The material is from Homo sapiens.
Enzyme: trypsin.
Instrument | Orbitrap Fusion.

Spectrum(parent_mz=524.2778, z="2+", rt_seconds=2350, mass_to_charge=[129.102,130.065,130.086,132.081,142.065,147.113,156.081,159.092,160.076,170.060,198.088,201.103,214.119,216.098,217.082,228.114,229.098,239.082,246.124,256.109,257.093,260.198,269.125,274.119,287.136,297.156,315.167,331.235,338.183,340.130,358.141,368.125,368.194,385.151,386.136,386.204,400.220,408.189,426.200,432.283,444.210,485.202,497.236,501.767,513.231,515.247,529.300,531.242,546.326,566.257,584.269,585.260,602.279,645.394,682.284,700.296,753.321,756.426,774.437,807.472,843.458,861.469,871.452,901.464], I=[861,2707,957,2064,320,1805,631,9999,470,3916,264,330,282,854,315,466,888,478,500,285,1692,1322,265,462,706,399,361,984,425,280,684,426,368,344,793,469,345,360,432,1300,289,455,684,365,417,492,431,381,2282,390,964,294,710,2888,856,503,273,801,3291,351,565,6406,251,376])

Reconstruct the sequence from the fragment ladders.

The precursor m/z of 524.2778 at charge 2+ translates to a neutral mass of 1046.541 Da.

y ladder as read from the C-terminus, with water plus a proton (19.018) as the base:
y1 147.113: +128.095 = K
y2 260.198: +113.085 = L/I
y3 331.235: +71.037 = A
y4 432.283: +101.048 = T
y5 546.326: +114.043 = N
y6 645.394: +99.068 = V
y7 774.437: +129.043 = E
y8 861.469: +87.032 = S
From the final y ion to the full peptide (MH+): 186.08 = W

The spectrum matches WSEVNTAIK, whose calculated mass is 1046.540 Da. The mass differences alone cannot distinguish L from I.

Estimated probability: 0.99
Fragment assignments: y1 147.11, y2 260.20, y3 331.24, y4 432.28, y5 546.33, y6 645.39, y7 774.44, y8 861.47, b2 274.12, y1-H2O 129.10, y1-NH3 130.09, y5-NH3 529.30, y7-H2O 756.43, y8-H2O 843.46, b2-H2O 256.11, b3-H2O 385.15, b6-NH3 700.30, a2 246.12, internal NT-H2O 198.09, internal VN 214.12, internal NT 216.10, internal SE 217.08, internal NTA-H2O 269.13, internal NTA 287.14, internal VNT-H2O 297.16, internal VNT 315.17, internal VNTA 386.20, internal NTAI 400.22, internal EVNT 444.21, W immonium 159.09